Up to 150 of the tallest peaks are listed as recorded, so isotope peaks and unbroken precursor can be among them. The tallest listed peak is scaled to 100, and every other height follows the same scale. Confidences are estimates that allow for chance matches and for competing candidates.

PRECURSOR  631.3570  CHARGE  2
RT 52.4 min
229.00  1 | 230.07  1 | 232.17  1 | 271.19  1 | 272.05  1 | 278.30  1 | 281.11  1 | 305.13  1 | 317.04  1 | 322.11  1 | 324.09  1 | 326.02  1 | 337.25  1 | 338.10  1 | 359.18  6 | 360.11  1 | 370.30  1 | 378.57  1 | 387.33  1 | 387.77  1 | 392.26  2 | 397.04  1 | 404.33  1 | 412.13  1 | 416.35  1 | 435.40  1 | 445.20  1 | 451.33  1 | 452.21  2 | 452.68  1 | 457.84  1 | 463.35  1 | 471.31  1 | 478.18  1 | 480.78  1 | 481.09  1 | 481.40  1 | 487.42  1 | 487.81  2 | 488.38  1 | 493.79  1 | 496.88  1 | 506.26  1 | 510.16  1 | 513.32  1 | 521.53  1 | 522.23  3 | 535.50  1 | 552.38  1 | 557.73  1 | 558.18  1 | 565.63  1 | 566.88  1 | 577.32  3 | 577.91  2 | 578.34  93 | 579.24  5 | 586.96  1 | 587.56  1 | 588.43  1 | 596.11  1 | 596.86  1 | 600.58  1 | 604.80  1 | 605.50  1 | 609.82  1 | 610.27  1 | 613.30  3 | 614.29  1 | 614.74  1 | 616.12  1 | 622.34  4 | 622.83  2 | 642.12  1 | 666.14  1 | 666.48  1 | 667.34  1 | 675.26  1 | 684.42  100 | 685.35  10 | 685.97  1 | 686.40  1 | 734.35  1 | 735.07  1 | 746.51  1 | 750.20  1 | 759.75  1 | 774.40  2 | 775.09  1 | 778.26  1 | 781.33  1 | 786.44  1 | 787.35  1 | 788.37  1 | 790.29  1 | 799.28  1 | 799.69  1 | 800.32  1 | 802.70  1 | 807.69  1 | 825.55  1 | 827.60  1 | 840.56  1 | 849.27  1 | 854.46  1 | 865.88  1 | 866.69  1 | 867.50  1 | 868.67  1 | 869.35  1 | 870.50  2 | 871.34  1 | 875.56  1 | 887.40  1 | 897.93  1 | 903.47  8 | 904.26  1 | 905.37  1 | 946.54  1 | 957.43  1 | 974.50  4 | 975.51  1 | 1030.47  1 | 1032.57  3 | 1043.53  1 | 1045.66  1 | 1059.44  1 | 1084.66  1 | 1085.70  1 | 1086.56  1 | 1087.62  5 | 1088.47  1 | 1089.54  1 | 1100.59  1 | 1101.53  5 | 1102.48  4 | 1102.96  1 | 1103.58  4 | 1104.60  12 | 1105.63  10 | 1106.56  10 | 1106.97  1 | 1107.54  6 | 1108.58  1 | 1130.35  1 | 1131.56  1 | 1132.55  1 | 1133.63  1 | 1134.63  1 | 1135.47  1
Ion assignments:
y3 +AIR	359.18
y6 +PVE	684.42
y8 +AD	870.50
b3 +[TMTpro]-SAD	578.34
b5 +PV	774.40
b6 +E	903.47
b7 +A	974.50
b8 +I	1087.62
p-H2O 2+	622.34
y3 13C	360.11
b3 13C	579.24
y6 13C	685.35
y8 13C	871.34
b7 13C	975.51
b8 13C	1088.47
Putative IDs:
#1 [TMTpro]-SADPVEAIR: 0.99
PTMs: a TMTpro tag on the N-terminus
Precursor error: -0.3 ppm
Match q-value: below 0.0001
Protein match: Formaldehyde dehydrogenase MscR, NAD/mycothiol-dependent / S-nitrosomycothiol reductase MscR (KY5_7790, A0A291QMM6)
Organism: Streptomyces formicae
Order not shown by the fragments: A2-D3, P4-V5

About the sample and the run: Sample origin: Streptomyces formicae. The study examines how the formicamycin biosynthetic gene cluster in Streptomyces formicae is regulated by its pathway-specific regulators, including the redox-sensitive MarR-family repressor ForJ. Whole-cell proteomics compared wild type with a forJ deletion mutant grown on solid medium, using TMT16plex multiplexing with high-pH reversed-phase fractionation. The sample: material: whole-cell biomass; medium: SFM agar; time: 5 days growth. Proteolysis was carried out with trypsin. For these measurements the instrument was Orbitrap Eclipse and fragmentation was done by CID. Fragment m/z values are accurate only to about 0.5.